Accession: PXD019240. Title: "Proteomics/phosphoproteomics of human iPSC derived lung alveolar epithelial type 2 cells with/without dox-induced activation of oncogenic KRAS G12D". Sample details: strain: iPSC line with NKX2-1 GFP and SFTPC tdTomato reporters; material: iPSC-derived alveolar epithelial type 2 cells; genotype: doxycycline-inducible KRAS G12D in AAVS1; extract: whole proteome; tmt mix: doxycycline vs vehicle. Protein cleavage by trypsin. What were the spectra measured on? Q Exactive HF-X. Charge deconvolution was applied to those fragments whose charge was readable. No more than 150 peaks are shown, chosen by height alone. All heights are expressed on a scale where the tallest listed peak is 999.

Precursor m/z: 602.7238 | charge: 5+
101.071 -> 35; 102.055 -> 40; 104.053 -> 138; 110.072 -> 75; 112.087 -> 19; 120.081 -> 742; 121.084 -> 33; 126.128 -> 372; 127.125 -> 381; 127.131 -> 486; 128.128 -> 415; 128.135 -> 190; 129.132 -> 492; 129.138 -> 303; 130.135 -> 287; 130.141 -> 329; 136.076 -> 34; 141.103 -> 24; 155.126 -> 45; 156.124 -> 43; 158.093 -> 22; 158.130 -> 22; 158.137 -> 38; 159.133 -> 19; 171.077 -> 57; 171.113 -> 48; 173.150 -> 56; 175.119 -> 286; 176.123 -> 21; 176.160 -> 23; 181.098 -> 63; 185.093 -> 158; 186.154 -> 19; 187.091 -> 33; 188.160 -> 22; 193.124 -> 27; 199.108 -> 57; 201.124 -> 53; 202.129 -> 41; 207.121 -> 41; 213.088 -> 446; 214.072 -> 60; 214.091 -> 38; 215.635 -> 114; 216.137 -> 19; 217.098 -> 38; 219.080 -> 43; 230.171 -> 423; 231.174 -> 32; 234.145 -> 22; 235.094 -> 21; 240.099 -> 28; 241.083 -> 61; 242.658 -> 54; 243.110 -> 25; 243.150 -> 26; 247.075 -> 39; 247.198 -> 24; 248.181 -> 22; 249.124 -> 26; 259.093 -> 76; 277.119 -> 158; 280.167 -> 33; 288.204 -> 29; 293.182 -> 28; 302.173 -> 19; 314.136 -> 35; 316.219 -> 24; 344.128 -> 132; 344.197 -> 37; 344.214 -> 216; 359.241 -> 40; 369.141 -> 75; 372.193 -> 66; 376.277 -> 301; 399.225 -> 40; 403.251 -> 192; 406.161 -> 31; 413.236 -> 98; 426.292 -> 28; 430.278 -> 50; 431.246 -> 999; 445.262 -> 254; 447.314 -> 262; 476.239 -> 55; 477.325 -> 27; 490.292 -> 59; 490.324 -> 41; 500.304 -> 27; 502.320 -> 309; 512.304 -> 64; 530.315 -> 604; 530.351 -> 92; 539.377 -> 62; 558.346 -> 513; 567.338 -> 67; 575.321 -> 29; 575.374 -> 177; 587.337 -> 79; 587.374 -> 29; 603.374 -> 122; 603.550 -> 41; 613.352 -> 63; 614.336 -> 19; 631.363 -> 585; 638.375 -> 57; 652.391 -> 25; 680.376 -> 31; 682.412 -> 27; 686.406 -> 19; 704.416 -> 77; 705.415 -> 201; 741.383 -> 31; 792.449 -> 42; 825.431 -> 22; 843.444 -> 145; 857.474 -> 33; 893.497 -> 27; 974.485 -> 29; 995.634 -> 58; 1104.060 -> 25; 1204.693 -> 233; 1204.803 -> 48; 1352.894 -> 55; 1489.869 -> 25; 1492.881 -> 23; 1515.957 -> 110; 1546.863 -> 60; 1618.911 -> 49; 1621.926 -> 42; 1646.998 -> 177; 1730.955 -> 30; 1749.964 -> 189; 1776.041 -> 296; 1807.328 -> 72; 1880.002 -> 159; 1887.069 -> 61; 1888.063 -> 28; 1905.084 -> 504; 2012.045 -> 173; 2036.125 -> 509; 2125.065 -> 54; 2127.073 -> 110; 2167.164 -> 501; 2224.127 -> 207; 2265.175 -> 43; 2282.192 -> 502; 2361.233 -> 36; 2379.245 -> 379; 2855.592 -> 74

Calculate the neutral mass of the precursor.
Taking the proton mass 1.00728 off the m/z and then multiplying by 5 gives 3008.583 Da.

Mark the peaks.
175.119 y1, 288.204 y2, 359.241 y3, 430.278 y4, 567.338 y5, 638.375 y6, 995.634 y7, 1352.894 y8, 1515.957 y9, 1646.998 y10, 1776.041 y11, 1905.084 y12, 2036.125 y13, 2167.164 y14, 2282.192 y15, 2379.245 y16, 344.214 b1, 431.246 b2, 530.315 b3, 631.363 b4, 843.444 b6, 974.485 b7, 158.093 y1-NH3, 1887.069 y12-H2O, 2265.175 y15-NH3, 2361.233 y16-H2O, 413.236 b2-H2O, 512.304 b3-H2O, 613.352 b4-H2O, 614.336 b4-NH3, 825.431 b6-H2O, 316.219 a1, 403.251 a2, 502.320 a3, 171.113 internal-TP-CO, 181.098 internal-TP-H2O, 185.093 internal-PD-CO, 199.108 internal-TP, 201.124 internal-VT, 213.088 internal-PD, 219.080 internal-DM-CO, 241.083 internal-EE-H2O, 247.075 internal-DM, 259.093 internal-EE, 314.136 internal-TPD, 344.128 internal-PDM, 102.055 Imm-E, 104.053 Imm-M, 110.072 Imm-H, 112.087 Imm-R-NH3, 136.076 Imm-Y, 230.171 intact tag, 126.128 tag reporter, 127.125 tag reporter, 127.131 tag reporter, 128.128 tag reporter, 128.135 tag reporter, 129.132 tag reporter, 129.138 tag reporter, 130.135 tag reporter, 130.141 tag reporter, 176.123 y1 13C, 214.091 internal-PD 13C, 231.174 intact tag 13C, 1888.063 y12-H2O 13C

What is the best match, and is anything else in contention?
* [+229.1629]-NSVTPDMMEEMYK[+229.1629]K[+229.1629]AHAAIR (99%)